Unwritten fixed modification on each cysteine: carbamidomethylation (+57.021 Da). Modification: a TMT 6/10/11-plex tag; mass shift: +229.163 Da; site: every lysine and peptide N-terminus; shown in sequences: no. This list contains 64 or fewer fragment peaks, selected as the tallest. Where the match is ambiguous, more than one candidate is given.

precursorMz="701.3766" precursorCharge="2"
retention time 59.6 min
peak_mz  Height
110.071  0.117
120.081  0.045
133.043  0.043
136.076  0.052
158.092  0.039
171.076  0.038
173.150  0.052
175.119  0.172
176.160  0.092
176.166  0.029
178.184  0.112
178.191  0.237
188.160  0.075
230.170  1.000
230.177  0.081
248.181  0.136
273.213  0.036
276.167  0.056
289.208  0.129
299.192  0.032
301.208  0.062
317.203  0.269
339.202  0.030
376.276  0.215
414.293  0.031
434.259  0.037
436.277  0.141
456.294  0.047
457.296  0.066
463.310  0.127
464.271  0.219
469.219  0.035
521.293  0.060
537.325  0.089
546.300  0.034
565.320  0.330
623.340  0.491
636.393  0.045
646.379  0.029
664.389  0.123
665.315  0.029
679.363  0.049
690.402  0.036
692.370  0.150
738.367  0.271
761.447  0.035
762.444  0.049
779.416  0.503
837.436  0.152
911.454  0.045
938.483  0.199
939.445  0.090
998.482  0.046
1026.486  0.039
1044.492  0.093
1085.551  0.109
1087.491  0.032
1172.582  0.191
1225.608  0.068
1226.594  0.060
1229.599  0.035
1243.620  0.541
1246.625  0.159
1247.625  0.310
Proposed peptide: SFTVDCSK
Confidence: 99%
Chemical formula: C55[13C]8H102N12[15N]2O19S | Monoisotopic mass: 1400.7375 Da | Matched intensity: 59% | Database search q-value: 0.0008 | Cleavage: one end was not made by the enzyme
Labelled peaks:
imm. F	120.081
imm. C(cam)	133.043
intact tag	230.170
a1	289.208
b1	317.203
y1	376.276
a2	436.277
y2	463.310
b2	464.271
a3	537.325
b3	565.320
y3	623.340
a4	636.393
b4-H2O	646.379
b4	664.389
precursor-H2O^2+	692.370
y4	738.367
b5	779.416
y5	837.436
a6	911.454
y6	938.483
b6	939.445
a7	998.482
b7	1026.486
y7	1085.551

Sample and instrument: The sample material stems from Homo sapiens. Protease for the digest: trypsin. Tandem mass spectra were obtained on Q Exactive by means of HCD fragmentation.